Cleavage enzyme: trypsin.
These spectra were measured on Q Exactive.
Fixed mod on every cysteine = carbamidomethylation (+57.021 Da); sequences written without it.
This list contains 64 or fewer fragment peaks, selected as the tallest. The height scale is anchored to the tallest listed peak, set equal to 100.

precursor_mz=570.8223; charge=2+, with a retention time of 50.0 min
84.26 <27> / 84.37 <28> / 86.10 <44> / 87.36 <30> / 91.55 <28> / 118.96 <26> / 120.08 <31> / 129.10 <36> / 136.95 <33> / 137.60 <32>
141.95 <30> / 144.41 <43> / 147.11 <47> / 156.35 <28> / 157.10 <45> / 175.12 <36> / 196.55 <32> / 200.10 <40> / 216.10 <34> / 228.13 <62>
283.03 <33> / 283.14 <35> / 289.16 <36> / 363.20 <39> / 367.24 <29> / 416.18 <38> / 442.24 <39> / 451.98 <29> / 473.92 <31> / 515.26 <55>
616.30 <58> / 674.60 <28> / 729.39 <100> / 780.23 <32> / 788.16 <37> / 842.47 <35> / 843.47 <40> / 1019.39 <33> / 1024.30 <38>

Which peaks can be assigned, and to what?
y1 at 175.12, y2 at 289.16, y4 at 515.26, y5 at 616.30, y6 at 729.39, y7 at 842.47, b2 at 157.10, b3 at 228.13, a2 at 129.10, internal-GAA at 200.10, imm L/I at 86.10

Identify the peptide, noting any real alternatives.
VGAALLTPENR [high]

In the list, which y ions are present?
y1, y2, y4, y5, y6 and y7.